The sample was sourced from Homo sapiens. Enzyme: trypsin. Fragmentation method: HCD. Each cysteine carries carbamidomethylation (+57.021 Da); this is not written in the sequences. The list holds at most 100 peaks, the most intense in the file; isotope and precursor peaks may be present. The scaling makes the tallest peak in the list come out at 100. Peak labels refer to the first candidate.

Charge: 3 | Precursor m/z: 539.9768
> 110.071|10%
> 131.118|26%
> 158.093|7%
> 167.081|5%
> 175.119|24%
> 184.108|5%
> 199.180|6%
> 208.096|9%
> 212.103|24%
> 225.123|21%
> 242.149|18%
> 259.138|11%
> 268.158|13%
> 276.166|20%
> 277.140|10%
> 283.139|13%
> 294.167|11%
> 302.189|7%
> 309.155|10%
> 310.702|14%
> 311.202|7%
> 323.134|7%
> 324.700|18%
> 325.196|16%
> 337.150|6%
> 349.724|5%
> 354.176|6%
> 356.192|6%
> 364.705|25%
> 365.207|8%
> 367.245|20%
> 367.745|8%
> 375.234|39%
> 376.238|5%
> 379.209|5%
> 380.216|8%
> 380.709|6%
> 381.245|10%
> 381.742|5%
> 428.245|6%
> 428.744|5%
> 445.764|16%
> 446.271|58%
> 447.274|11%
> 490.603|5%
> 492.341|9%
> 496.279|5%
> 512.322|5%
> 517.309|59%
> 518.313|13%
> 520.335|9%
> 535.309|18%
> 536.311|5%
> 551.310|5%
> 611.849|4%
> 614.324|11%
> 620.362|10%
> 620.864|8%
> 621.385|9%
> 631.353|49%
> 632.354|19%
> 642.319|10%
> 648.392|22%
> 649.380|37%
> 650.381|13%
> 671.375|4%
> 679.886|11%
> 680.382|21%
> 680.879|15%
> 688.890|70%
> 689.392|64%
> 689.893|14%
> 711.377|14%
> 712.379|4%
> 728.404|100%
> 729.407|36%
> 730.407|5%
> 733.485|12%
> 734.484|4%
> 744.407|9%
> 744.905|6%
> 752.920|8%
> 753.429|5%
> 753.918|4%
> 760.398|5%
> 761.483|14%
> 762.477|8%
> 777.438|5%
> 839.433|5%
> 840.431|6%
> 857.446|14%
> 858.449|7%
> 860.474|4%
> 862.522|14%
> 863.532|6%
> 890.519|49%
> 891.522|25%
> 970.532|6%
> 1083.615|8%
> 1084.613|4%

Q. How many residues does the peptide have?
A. Its length is 14 residues.

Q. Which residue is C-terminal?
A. Residue: arginine (R).

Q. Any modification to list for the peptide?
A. No.

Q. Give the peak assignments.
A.
- 175.119: y_1
- 276.166: y_2
- 375.234: y_3
- 446.271: y_4
- 517.309: y_5
- 631.353: y_6
- 728.404: y_7
- 364.705: y_7(2+)
- 857.446: y_8
- 970.532: y_9
- 1083.615: y_10
- 620.362: y_11(2+)
- 688.890: y_12(2+)
- 752.920: y_13(2+)
- 242.149: b_2
- 379.209: b_3
- 535.309: b_4
- 268.158: b_4(2+)
- 648.392: b_5
- 324.700: b_5(2+)
- 761.483: b_6
- 381.245: b_6(2+)
- 890.519: b_7
- 445.764: b_7(2+)
- 551.310: b_9(2+)
- 158.093: y_1-NH3
- 259.138: y_2-NH3
- 614.324: y_6-NH3
- 711.377: y_7-NH3
- 356.192: y_7-NH3(2+)
- 839.433: y_8-H2O
- 611.849: y_11-NH3(2+)
- 679.886: y_12-H2O(2+)
- 680.382: y_12-NH3(2+)
- 744.407: y_13-NH3(2+)
- 225.123: b_2-NH3
- 733.485: a_6
- 862.522: a_7
- 184.108: int. PN-CO
- 212.103: int. PN
- 283.139: int. PNA
- 294.167: int. HR
- 354.176: int. PNAA
- 512.322: int. RLIE
- 520.335: int. HRLI
- 110.071: imm. H
- 365.207: y_7(2+) iso1
- 376.238: y_3 iso1
- 447.274: y_4 iso1
- 518.313: y_5 iso1
- 536.311: b_4 iso1
- 620.864: y_11(2+) iso1
- 632.354: y_6 iso1
- 680.879: y_12-NH3(2+) iso1
- 689.392: y_12(2+) iso1
- 689.893: y_12(2+) iso2
- 712.379: y_7-NH3 iso1
- 729.407: y_7 iso1
- 730.407: y_7 iso2
- 734.484: a_6 iso1
- 744.905: y_13-NH3(2+) iso1
- 858.449: y_8 iso1
- 863.532: a_7 iso1
- 891.522: b_7 iso1
- 1084.613: y_10 iso1

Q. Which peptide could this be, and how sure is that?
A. LQHRLIEPNAAVTR
Est. probability: 99%
Competing matches: nothing close